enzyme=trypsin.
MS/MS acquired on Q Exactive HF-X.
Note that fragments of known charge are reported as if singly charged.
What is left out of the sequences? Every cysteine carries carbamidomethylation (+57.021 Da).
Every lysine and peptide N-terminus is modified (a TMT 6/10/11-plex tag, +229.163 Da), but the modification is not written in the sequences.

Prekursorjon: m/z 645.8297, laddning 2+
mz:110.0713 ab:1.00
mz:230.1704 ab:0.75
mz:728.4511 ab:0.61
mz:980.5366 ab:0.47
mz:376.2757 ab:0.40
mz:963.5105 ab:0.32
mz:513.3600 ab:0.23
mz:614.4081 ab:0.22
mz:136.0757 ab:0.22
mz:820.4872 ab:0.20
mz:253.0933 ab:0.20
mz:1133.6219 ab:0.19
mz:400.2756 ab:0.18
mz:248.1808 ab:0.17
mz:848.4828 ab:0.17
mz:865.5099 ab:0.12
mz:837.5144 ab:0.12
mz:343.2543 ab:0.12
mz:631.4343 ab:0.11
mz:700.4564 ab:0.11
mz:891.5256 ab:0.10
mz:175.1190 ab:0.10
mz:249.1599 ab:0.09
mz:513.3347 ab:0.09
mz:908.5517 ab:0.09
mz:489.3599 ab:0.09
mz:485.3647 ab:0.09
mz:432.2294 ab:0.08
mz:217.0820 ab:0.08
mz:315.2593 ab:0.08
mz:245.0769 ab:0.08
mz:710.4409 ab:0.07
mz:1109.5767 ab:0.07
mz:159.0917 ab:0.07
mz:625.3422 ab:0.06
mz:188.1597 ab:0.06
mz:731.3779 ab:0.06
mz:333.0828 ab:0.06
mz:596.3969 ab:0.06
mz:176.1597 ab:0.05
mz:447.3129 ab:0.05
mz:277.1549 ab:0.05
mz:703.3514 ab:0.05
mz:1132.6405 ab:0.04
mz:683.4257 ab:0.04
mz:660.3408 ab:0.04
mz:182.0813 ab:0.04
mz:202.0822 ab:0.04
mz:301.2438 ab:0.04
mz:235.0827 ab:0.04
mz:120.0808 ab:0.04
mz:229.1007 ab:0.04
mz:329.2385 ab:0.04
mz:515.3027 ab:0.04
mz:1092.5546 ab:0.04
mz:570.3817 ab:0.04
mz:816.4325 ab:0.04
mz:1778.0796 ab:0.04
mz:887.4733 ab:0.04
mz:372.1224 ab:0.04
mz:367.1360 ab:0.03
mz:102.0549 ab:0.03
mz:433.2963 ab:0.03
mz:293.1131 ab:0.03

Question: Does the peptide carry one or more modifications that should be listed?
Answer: Modifications to report: none.

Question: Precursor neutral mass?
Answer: Neutral mass: 1289.645 Da; formula: (m/z − 1.00728) × 2.

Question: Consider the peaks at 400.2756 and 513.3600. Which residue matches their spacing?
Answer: The residue mass of leucine or isoleucine (L/I) is 113.0841, which matches the gap of 113.0844.

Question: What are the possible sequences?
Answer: IGITNHDEY (confidence 99%)

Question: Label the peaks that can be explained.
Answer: 102.0549: immonium E; 110.0713: immonium H; 136.0757: immonium Y; 182.0813: y1; 217.0820: int(DE-CO); 230.1704: cleaved tag; 245.0769: int(DE); 253.0933: int(HD); 293.1131: y2-H2O; 315.2593: a1; 343.2543: b1; 367.1360: int(NHD); 400.2756: b2; 485.3647: a3; 513.3600: b3; 596.3969: b4-H2O; 614.4081: b4; 700.4564: a5; 710.4409: b5-H2O; 728.4511: b5; 837.5144: a6; 848.4828: b6-NH3; 865.5099: b6; 963.5105: b7-NH3; 980.5366: b7; 1092.5546: b8-NH3; 1109.5767: b8

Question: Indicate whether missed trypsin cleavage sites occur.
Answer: Zero missed sites.

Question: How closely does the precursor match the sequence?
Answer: Calc. m/z 645.8300, error -0.5 ppm.

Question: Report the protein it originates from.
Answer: Talin-1 (TLN1, Q9Y490), residues 119 to 127.